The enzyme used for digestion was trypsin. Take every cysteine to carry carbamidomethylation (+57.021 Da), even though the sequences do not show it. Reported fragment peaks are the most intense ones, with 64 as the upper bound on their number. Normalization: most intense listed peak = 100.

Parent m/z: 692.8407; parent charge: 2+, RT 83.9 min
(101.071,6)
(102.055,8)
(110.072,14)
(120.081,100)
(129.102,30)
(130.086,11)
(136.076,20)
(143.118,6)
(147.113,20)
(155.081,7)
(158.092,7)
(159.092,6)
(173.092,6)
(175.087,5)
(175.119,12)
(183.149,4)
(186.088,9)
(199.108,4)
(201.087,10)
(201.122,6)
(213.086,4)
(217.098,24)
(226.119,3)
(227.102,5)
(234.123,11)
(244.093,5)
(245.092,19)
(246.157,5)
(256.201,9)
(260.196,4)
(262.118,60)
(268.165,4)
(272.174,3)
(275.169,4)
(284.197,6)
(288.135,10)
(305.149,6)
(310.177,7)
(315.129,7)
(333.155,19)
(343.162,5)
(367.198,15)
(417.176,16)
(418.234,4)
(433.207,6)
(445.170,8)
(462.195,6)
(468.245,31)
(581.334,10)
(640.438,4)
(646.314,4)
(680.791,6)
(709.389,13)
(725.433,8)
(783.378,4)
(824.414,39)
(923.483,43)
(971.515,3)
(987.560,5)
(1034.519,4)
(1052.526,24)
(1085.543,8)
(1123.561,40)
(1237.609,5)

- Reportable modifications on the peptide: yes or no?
  No, nothing to report.

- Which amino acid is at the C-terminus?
  K = lysine.

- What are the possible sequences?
  FNAEVDQITGYK
Estimated confidence: 0.99

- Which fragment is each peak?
  imm(Q) at 101.071 | imm(E) at 102.055 | imm(F) at 120.081 | y1-H2O at 129.102 | y1-NH3 at 130.086 | imm(Y) at 136.076 | y1 at 147.113 | NA-CO internal at 158.092 | AE-CO internal at 173.092 | NA internal at 186.088 | AE internal at 201.087 | a2 at 234.123 | DQ internal at 244.093 | b2-NH3 at 245.092 | b2 at 262.118 | y2 at 310.177 | NAE internal at 315.129 | b3 at 333.155 | VDQ internal at 343.162 | y3 at 367.198 | b4-NH3 at 445.170 | b4 at 462.195 | y4 at 468.245 | y5 at 581.334 | y6 at 709.389 | y7 at 824.414 | y8 at 923.483 | y9-H2O at 1034.519 | y9 at 1052.526 | y10 at 1123.561 | y11 at 1237.609